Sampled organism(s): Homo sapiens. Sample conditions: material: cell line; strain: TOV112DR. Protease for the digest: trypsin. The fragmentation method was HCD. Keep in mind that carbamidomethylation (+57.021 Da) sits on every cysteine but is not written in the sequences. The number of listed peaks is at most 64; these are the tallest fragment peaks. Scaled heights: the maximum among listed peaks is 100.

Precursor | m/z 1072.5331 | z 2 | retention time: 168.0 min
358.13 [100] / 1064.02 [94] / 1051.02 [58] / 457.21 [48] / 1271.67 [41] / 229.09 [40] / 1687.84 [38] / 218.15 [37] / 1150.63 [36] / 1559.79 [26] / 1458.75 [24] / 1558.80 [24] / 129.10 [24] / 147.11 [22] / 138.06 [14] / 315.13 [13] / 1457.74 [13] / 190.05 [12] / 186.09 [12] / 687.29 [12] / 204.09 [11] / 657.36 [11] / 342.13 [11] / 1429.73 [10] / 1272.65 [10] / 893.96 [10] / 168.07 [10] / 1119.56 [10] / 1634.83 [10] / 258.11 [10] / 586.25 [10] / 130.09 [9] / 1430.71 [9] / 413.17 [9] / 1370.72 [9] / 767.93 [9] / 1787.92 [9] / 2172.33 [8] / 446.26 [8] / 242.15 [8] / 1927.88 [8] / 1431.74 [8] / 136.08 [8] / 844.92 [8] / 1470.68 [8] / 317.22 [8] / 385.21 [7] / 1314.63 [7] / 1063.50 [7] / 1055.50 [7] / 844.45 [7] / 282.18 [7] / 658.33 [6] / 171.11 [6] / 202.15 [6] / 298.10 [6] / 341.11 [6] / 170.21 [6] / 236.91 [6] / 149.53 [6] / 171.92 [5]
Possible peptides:
- [Carbamyl]-GQEVETSVTYYRLEEVAK (prob. 99%)
Calculated mass: 2143.0433 Da; Precursor error: +3.9 ppm; Explained intensity: 60%; Protein match: Cytochrome b5 type B (CYB5B, O43169); Location: 17-34; Organism: Homo sapiens; Neutral mass: 2143.052 Da; Residues the ladder does not order: G1-Q2, T9-E14
Peaks accounted for:
- y1-H2O, 129.10
- y1-NH3, 130.09
- Y immonium, 136.08
- y1, 147.11
- int. VA, 171.11
- y2, 218.15
- b2, 229.09
- int. QE, 258.11
- y3, 317.22
- b3-NH3, 341.11
- b3, 358.13
- y4, 446.26
- b4, 457.21
- b5, 586.25
- b6, 687.29
- y14++, 844.45
- y15++, 893.96
- p-NH3++, 1064.02
- y10, 1271.67
- y11, 1370.72
- y12, 1457.74
- y13, 1558.80
- y13 13C, 1559.79
- y14, 1687.84